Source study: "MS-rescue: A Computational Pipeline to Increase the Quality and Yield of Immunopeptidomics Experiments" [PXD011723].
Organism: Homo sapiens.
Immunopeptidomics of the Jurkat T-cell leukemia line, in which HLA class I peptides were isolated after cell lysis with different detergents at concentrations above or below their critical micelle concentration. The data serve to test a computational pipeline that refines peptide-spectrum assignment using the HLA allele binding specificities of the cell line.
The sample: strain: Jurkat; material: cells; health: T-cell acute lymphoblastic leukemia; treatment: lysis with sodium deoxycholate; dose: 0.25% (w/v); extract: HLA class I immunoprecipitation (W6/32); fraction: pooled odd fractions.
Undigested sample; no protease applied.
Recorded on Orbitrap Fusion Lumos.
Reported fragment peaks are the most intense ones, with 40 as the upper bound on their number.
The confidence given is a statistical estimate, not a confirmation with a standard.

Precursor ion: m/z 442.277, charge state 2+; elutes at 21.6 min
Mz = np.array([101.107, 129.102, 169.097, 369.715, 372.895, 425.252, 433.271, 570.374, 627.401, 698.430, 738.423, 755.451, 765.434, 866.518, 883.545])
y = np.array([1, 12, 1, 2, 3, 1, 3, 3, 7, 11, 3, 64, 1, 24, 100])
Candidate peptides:
- KGAGPLRGK (0.98)
Modified residues: none
Molecular formula: C38H70N14O10
Theoretical neutral mass: 882.5399 Da
Share of listed intensity explained: 88%
Backbone bonds with an ion: 4 of 8
Protein match: TP53-binding protein 1 (TP53BP1, Q12888)
Species: Homo sapiens
Peak identities: 101.107 = a1 | 129.102 = y1-H2O | 169.097 = b2-NH3 | 369.715 = y8-NH3^2 | 433.271 = precursor-H2O^2 | 570.374 = y5 | 627.401 = y6 | 698.430 = y7 | 738.423 = y8-NH3 | 755.451 = y8 | 883.545 = precursor